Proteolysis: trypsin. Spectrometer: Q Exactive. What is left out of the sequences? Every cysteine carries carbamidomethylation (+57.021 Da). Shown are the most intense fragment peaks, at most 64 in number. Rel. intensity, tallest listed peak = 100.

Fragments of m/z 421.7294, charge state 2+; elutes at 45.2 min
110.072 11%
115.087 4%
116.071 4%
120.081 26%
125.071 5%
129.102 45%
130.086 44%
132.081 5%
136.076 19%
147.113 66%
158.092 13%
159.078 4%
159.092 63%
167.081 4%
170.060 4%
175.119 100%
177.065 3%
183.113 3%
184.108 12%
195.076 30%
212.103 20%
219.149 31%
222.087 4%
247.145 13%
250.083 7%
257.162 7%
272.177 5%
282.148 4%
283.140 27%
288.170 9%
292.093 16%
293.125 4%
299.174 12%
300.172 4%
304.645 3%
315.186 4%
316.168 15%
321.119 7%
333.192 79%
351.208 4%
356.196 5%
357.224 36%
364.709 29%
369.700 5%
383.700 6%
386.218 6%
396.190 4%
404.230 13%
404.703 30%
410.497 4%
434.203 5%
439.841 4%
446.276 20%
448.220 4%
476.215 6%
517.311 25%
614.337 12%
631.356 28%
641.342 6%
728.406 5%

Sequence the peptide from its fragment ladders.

Precursor at m/z 421.7294 and 2+, hence neutral mass 841.444 Da.

y series, C-terminal end first, starting from the mass of water plus a proton (19.018):
y1 147.113: +128.095 = K
y2 333.192: +186.079 = W
y3 446.276: +113.084 = L/I
y4 517.311: +71.035 = A
y5 631.356: +114.045 = N
y6 728.406: +97.050 = P
Between the last y ion and the whole peptide (MH+): 114.05 = N

Match = NPNALWK, mass (calc.) = 841.445 Da. The ladders do not distinguish L from I.

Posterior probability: 99%
Assignments: y2 = 333.192, y1 = 147.113, Imm-W = 159.092, y1-H2O = 129.102, y1-NH3 = 130.086, b2-NH3 = 195.076, y6 2+ = 364.709, y5 = 631.356, internal PNA = 283.140, y4 = 517.311, b2 = 212.103, y3 = 446.276, y2-NH3 = 316.168, internal NAL = 299.174, a2 = 184.108, y6 = 728.406, y6-NH3 2+ = 356.196, internal LW-CO = 272.177, internal LW = 300.172